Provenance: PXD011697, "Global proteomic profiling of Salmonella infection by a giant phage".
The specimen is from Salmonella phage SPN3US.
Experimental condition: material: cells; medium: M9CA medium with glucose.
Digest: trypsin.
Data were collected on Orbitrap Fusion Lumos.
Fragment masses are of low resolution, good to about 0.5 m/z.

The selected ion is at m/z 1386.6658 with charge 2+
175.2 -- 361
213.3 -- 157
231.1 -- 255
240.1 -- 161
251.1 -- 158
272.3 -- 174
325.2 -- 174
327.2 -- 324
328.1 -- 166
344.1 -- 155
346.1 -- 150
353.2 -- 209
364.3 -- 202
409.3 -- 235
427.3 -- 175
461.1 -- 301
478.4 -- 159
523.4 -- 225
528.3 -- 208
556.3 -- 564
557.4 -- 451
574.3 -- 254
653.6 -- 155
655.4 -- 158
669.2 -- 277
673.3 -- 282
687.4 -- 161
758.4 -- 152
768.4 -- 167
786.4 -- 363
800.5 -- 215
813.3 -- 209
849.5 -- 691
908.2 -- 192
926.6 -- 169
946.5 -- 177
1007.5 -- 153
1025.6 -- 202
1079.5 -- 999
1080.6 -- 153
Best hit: LTEDDIVPAAIPENTNPPLTNPNDPD
Chance of being right: 0.90
Next best: -
Chemical formula: C119H186N30O46
Calculated monoisotopic mass: 2771.3137 Da
Precursor mass error: +1.2 ppm
Intensity explained: 35%
Bonds covered: 7 of 25
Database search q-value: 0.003
Source protein: Virion structural protein (SPN3US_0141, G5DEN4)
Protein positions: 106-131
Protein's organism: Salmonella phage
Measured neutral mass: 2771.317 Da
Cleavage: one end was not made by the enzyme
Order not shown by the fragments: L1-D5, P8-A10, I11-N16, P17-N23, P25-D26
Peak identities:
- y2+, 231.1
- y3+, 346.1
- b5-H2O+, 556.3
- b5+, 574.3
- b6+, 687.4
- a7+, 758.4
- b7-H2O+, 768.4
- b7+, 786.4
- b10-H2O+, 1007.5
- b10+, 1025.6
- y10+, 1079.5
- y10+ isotope, 1080.6